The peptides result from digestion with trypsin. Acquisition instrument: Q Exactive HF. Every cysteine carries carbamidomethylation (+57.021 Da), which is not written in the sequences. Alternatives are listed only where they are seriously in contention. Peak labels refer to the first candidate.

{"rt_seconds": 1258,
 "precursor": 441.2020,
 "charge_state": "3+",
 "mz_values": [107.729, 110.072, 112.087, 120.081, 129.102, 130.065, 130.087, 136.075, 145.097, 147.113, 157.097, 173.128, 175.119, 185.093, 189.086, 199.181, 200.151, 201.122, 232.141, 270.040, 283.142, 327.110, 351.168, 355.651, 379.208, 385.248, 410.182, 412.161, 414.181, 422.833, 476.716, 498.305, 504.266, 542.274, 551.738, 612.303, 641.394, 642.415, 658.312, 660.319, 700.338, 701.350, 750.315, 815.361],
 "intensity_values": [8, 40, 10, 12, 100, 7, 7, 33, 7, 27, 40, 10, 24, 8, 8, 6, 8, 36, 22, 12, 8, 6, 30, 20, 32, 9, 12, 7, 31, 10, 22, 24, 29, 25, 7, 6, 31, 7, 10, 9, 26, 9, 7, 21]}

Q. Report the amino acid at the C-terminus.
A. R, that is, arginine.

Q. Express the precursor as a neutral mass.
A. Taking the proton mass 1.00728 off the m/z and then multiplying by 3 gives 1320.584 Da.

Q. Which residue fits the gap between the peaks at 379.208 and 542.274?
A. The gap amounts to 163.066; the matching residue is tyrosine (Y) at residue mass 163.063.

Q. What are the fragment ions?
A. y1 +R = 175.119, y2 +G = 232.141, y3 +F = 379.208, y4 +Y = 542.274, y6 +GT = 700.338, y7 +D = 815.361, y8²⁺ +H = 476.716, b2 +SP = 185.093, a2 = 157.097, immonium H = 110.072, immonium R-NH3 = 112.087, immonium F = 120.081, immonium Y = 136.075

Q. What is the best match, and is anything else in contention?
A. SPGQHDGTYFGR, probability 0.99

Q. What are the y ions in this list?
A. y1, y2, y3, y4, y6, y7 and y8.

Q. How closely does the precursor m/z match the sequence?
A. Expected m/z 441.2022; deviation -0.4 ppm.